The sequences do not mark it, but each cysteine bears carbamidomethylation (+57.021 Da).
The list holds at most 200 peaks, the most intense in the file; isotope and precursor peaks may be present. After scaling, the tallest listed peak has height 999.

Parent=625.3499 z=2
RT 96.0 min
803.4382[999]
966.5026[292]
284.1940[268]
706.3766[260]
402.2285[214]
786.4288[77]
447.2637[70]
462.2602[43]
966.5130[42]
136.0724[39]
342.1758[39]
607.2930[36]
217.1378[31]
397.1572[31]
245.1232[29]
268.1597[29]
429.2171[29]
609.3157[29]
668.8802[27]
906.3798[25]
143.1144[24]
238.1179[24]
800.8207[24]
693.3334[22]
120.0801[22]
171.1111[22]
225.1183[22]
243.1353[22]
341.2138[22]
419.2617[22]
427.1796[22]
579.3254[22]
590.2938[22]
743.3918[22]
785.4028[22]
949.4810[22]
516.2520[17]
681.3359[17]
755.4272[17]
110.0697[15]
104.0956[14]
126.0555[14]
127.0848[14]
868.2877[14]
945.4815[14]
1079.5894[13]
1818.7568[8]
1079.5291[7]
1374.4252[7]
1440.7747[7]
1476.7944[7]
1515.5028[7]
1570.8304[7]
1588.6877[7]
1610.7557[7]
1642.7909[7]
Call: GLIYPPFSSIR (0.99)
Modified residues: none; Formula: C60H92N14O15; Calculated mass: 1248.6867 Da; Mass error: -1.1 ppm; Share of listed intensity explained: 74%; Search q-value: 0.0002; Observed mass: 1248.685 Da
Identified fragments: imm(F) = 120.0801; imm(Y) = 136.0724; b2 = 171.1111; b3 = 284.1940; y7++ = 402.2285; a4 = 419.2617; b4 = 447.2637; y4 = 462.2602; y6 = 706.3766; y7-NH3 = 786.4288; y7 = 803.4382; y8-NH3 = 949.4810; y8 = 966.5026; y9 = 1079.5894

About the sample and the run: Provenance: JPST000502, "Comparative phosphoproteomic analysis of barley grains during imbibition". Sample conditions: organism: Hordeum vulgare; strain: Golden Promise; material: embryo; extract: phosphopeptide enrichment (HAMMOC, titania). The proteins underwent trypsin digestion. Instrument of acquisition: TripleTOF 5600.